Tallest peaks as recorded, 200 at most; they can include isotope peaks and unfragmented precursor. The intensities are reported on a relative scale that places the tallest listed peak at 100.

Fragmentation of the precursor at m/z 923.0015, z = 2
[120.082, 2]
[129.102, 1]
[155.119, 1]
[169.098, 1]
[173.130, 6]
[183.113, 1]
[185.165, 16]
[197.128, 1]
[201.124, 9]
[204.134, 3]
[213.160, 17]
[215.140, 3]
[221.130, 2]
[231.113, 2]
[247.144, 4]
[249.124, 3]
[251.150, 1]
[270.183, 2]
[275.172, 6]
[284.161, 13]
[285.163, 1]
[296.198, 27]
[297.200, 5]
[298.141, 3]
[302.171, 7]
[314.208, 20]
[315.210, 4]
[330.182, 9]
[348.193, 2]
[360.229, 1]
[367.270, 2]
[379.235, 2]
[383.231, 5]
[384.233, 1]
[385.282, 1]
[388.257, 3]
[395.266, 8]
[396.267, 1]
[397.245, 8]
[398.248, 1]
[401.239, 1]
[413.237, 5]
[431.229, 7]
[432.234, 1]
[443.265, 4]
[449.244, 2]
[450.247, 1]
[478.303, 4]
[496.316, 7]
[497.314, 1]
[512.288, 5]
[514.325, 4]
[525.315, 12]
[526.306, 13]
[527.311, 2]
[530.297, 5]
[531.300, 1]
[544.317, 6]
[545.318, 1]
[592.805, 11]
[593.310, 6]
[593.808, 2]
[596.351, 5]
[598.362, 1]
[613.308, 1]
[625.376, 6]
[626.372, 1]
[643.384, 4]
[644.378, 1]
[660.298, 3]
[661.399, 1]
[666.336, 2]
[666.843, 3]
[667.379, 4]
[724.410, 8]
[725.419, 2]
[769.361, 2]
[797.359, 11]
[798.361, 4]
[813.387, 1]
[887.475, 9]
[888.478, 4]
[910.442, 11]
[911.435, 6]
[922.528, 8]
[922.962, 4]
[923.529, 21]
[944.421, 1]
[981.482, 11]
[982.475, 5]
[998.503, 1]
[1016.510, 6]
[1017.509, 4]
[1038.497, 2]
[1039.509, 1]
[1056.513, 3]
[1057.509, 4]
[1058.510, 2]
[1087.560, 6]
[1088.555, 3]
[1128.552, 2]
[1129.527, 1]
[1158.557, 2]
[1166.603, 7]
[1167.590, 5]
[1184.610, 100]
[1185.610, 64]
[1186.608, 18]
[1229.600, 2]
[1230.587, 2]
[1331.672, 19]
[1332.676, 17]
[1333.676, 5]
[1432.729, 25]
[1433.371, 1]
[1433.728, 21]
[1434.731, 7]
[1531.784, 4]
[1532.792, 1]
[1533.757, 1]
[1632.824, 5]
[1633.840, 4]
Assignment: VITVTFPAEYGAAHLAGK, very high
Modifications: none
Elemental formula: C86H133N21O24
Calculated mass: 1843.9832 Da
Cleavages seen: 14 of 17
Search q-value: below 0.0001
Source protein: Trigger factor (tig, Q57DK9)
Protein positions: 220-237
Taxon: Brucella abortus
Precursor neutral mass: 1843.988 Da
Order not fixed by the main ion series: V1-I2, G11-A12, G17-K18
Fragment matches:
m/z 204.134: y2+ +GK
m/z 275.172: y3+ +A
m/z 388.257: y4+ +L
m/z 525.315: y5+ +H
m/z 596.351: y6+ +A
m/z 724.410: y8+ +GA
m/z 887.475: y9+ +Y
m/z 1016.510: y10+ +E
m/z 1087.560: y11+ +A
m/z 1184.610: y12+ +P
m/z 592.805: y12++
m/z 1331.672: y13+ +F
m/z 666.336: y13++
m/z 1432.729: y14+ +T
m/z 1531.784: y15+ +V
m/z 1632.824: y16+ +T
m/z 213.160: b2+ +VI
m/z 314.208: b3+ +T
m/z 514.325: b5+ +VT
m/z 661.399: b6+ +F
m/z 129.102: y1-H2O+
m/z 998.503: y10-H2O+
m/z 1166.603: y12-H2O+
m/z 1167.590: y12-NH3+
m/z 296.198: b3-H2O+
m/z 395.266: b4-H2O+
m/z 496.316: b5-H2O+
m/z 643.384: b6-H2O+
m/z 185.165: a2+
m/z 169.098: internal PA
m/z 173.130: internal TV-CO
m/z 183.113: internal TV-H2O
m/z 197.128: internal IT-H2O
m/z 201.124: internal TV
m/z 215.140: internal IT
m/z 221.130: internal TF-CO
m/z 231.113: internal TF-H2O
m/z 249.124: internal TF
m/z 251.150: internal HL
m/z 284.161: internal TVT-H2O
m/z 298.141: internal PAE
m/z 302.171: internal TVT
m/z 330.182: internal VTF-H2O
m/z 348.193: internal VTF
m/z 120.082: Imm-F
m/z 285.163: internal TVT-H2O isotope
m/z 297.200: b3-H2O+ isotope
m/z 315.210: b3+ isotope
m/z 396.267: b4-H2O+ isotope
m/z 593.310: y12++ isotope
m/z 593.808: y12++ 2nd isotope
m/z 725.419: y8+ isotope
m/z 888.478: y9+ isotope
m/z 1017.509: y10+ isotope
m/z 1088.555: y11+ isotope
m/z 1185.610: y12+ isotope
m/z 1186.608: y12+ 2nd isotope
m/z 1332.676: y13+ isotope
m/z 1333.676: y13+ 2nd isotope
m/z 1433.728: y14+ isotope
m/z 1434.731: y14+ 2nd isotope
m/z 1532.792: y15+ isotope
m/z 1633.840: y16+ isotope

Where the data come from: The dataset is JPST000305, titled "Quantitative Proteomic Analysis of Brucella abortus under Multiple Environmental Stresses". The specimen is from Brucella abortus. Recorded for this sample: strain: 104-M; material: cells. Proteolytic enzyme: trypsin. Note that the instrument was Q Exactive.